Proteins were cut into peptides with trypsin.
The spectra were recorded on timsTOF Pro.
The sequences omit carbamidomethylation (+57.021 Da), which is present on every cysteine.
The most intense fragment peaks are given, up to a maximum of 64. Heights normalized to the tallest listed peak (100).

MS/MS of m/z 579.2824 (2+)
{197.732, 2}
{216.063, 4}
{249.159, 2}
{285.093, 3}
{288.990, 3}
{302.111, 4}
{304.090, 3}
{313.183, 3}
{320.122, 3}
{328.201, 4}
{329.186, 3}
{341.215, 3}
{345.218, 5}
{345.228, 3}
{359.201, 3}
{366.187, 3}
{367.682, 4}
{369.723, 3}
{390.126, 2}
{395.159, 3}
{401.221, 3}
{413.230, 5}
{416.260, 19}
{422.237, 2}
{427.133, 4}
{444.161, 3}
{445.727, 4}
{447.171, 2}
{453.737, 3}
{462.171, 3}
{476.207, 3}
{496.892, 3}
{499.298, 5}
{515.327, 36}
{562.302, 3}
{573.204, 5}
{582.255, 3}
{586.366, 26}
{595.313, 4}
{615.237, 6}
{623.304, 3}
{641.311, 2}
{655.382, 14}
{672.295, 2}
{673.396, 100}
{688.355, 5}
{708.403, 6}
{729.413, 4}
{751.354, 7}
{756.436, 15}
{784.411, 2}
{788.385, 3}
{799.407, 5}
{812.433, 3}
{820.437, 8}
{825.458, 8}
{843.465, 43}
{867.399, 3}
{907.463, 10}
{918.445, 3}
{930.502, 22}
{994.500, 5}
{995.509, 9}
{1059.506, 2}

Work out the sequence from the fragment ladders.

The precursor has m/z 579.2824 and charge 2+, which gives a neutral mass of 1156.550 Da.

y ladder as read from the C-terminus, with water plus a proton (19.018) as the base:
y? 345.228: +326.210 = a stretch of undetermined residues
y? 416.260: +71.032 = A
y? 515.327: +99.067 = V
y? 586.366: +71.039 = A
y? 673.396: +87.030 = S
y? 820.437: +147.041 = M(+15.99)
y? 907.463: +87.026 = S
y? 994.500: +87.037 = S
From the final y ion to the full peptide (MH+): 163.06 = Y

The steps fix YSSM[Oxidation]SAVA<gap 326.210>, where a mass stands for residues that they leave open.

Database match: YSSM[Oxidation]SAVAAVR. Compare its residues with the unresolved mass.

- AVR: calculated 326.207, observed 326.210
The peptide's calculated mass is 1156.555 Da.

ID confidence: near certain, 99%
Fragment matches: y7 at 673.396 | y9-CH4SO at 843.465 | y5 at 515.327 | y6 at 586.366 | y10-CH4SO at 930.502 | y4 at 416.260 | y8-CH4SO at 756.436 | y7-H2O at 655.382 | y9 at 907.463 | y8 at 820.437 | y10 at 994.500 | y3-NH3 at 328.201 | y9-NH3^2 at 445.727 | internal-VAAV at 341.215 | b3-H2O at 320.122 | y3 at 345.228